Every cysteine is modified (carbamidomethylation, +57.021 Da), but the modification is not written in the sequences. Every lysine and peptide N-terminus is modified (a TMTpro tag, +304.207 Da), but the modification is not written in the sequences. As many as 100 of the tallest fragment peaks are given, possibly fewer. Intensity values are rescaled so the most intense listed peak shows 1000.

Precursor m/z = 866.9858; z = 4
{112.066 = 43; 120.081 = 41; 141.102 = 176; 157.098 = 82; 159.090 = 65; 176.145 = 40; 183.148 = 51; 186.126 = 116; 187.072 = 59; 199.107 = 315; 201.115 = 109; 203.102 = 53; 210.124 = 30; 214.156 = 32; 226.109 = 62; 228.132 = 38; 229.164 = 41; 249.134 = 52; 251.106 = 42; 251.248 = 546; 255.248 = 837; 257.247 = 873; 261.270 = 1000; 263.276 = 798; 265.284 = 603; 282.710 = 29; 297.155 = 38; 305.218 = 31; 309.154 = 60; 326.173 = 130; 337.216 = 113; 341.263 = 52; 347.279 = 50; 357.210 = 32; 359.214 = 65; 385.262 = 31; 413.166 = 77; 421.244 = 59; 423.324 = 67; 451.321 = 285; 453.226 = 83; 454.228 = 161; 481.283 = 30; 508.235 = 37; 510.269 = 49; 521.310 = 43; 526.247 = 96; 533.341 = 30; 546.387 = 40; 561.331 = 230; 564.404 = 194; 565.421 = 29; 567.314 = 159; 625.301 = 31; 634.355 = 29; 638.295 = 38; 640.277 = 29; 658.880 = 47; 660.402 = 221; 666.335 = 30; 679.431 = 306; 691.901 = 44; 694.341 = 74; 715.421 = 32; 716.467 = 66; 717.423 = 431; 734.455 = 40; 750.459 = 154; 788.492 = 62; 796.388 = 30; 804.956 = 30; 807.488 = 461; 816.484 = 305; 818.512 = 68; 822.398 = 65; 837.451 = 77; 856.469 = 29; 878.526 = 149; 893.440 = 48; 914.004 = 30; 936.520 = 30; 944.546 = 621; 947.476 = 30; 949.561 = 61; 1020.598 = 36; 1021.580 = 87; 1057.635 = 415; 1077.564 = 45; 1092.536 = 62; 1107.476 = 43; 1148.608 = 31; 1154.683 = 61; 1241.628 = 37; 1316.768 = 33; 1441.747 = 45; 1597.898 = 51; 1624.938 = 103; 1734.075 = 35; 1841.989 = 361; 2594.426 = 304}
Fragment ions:
451.321 y1
564.404 y2
282.710 y2(2+)
679.431 y3
750.459 y4
807.488 y5
878.526 y6
949.561 y7
1020.598 y8
1316.768 y11
658.880 y11(2+)
715.421 y12(2+)
1841.989 y16
561.331 b3
660.402 b4
717.423 b5
816.484 b6
944.546 b7
1057.635 b8
1154.683 b9
1597.898 y14-H2O
533.341 a3
788.492 a6
297.155 int PAQ
326.173 int PEV
413.166 int PEGE
454.228 int PEVQ
510.269 int PAQAAA
526.247 int PEGEL
567.314 int PEVQL
Match: AGQVGVQLPEVQLPEGELPAQAAAGADLK
Est. probability: 0.99
Molecular formula: C141[13C]14H256N36[15N]4O48
Calculated monoisotopic mass: 3463.9172 Da
Mass error: -0.9 ppm
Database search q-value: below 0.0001
Protein match: Protein AHNAK2 isoform X2 (Ahnak2, A0A9J7FZR3)

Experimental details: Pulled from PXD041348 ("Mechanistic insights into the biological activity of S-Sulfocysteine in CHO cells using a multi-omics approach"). Organism(s): Cricetulus griseus. Sample conditions: run type: fraction series; strain: CHO-K1 GS; material: cells; extract: tryptic peptides, high pH reversed-phase fraction; fraction: fraction 3. The peptides result from digestion with trypsin. Tandem mass spectra were obtained on timsTOF Pro.